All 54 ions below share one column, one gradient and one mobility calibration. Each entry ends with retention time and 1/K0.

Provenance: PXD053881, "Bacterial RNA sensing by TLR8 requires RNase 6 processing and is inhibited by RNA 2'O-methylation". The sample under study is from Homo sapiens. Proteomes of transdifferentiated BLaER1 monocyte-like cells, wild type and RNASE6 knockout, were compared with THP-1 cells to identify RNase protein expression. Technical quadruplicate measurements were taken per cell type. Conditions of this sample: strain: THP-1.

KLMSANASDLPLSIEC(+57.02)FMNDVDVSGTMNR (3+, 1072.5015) RT 89.7 min; 1/K0 = 1.068
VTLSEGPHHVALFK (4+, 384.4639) RT 38.1 min; 1/K0 = 0.743
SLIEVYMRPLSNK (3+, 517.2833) RT 65.1 min; 1/K0 = 0.803
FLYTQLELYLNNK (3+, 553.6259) RT 70.7 min; 1/K0 = 0.813
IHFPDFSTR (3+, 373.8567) RT 51.1 min; 1/K0 = 0.732
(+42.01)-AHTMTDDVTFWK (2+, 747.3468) RT 61.5 min; 1/K0 = 0.985
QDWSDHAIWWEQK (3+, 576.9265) RT 65.0 min; 1/K0 = 0.785
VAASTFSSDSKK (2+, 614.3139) RT 7.5 min; 1/K0 = 0.927
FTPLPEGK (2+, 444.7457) RT 25.2 min; 1/K0 = 0.821
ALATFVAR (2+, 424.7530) RT 32.2 min; 1/K0 = 0.786
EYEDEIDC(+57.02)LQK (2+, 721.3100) RT 41.5 min; 1/K0 = 0.976
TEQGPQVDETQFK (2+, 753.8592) RT 28.4 min; 1/K0 = 0.999
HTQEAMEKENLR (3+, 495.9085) RT 7.1 min; 1/K0 = 0.805
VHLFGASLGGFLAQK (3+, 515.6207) RT 74.7 min; 1/K0 = 0.851
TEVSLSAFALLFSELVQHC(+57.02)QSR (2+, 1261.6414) RT 95.2 min; 1/K0 = 1.481
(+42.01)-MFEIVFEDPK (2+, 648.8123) RT 91.2 min; 1/K0 = 0.956
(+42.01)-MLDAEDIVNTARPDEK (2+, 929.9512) RT 72.4 min; 1/K0 = 1.181
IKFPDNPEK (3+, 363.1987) RT 22.9 min; 1/K0 = 0.675
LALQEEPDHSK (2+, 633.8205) RT 13.1 min; 1/K0 = 0.945
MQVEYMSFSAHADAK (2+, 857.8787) RT 47.8 min; 1/K0 = 1.103
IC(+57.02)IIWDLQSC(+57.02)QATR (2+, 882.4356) RT 75.5 min; 1/K0 = 1.085
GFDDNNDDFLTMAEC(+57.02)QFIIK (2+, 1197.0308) RT 90.2 min; 1/K0 = 1.249
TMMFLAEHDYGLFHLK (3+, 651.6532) RT 77.4 min; 1/K0 = 0.919
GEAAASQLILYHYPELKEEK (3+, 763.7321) RT 59.5 min; 1/K0 = 0.969
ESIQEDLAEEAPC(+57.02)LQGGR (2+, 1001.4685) RT 67.4 min; 1/K0 = 1.128
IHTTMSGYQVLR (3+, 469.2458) RT 34.0 min; 1/K0 = 0.772
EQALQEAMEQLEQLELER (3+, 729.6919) RT 90.7 min; 1/K0 = 0.949
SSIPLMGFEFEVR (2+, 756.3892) RT 85.5 min; 1/K0 = 1.029
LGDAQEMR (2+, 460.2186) RT 9.9 min; 1/K0 = 0.800
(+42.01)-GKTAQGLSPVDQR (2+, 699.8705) RT 25.4 min; 1/K0 = 0.963
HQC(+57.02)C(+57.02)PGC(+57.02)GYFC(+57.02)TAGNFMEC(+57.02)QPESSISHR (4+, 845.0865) RT 60.7 min; 1/K0 = 1.011
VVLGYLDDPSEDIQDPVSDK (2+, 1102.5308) RT 74.2 min; 1/K0 = 1.210
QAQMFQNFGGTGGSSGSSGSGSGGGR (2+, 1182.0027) RT 40.4 min; 1/K0 = 1.203
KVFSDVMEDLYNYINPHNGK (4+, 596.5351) RT 85.4 min; 1/K0 = 0.821
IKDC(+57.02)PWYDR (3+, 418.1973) RT 24.0 min; 1/K0 = 0.730
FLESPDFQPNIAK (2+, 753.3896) RT 63.2 min; 1/K0 = 1.005
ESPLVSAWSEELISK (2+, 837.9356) RT 81.1 min; 1/K0 = 1.073
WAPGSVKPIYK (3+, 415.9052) RT 34.0 min; 1/K0 = 0.787
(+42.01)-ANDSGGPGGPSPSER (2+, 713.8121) RT 15.3 min; 1/K0 = 0.964
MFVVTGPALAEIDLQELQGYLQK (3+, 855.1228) RT 94.1 min; 1/K0 = 1.016
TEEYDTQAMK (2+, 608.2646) RT 13.9 min; 1/K0 = 0.909
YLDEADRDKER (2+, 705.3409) RT 7.1 min; 1/K0 = 0.964
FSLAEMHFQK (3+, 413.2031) RT 54.6 min; 1/K0 = 0.741
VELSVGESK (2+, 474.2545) RT 20.2 min; 1/K0 = 0.821
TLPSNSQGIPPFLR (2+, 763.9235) RT 68.4 min; 1/K0 = 1.004
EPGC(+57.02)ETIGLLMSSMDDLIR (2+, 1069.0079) RT 94.3 min; 1/K0 = 1.209
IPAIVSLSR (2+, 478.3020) RT 53.1 min; 1/K0 = 0.821
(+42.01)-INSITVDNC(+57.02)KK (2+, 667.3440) RT 22.9 min; 1/K0 = 0.965
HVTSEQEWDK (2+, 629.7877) RT 8.8 min; 1/K0 = 0.908
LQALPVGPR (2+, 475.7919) RT 37.6 min; 1/K0 = 0.788
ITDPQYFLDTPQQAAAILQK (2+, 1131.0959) RT 84.1 min; 1/K0 = 1.267
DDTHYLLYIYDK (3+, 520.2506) RT 68.9 min; 1/K0 = 0.785
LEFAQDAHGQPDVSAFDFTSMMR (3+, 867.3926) RT 83.4 min; 1/K0 = 0.965
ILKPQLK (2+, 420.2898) RT 13.0 min; 1/K0 = 0.826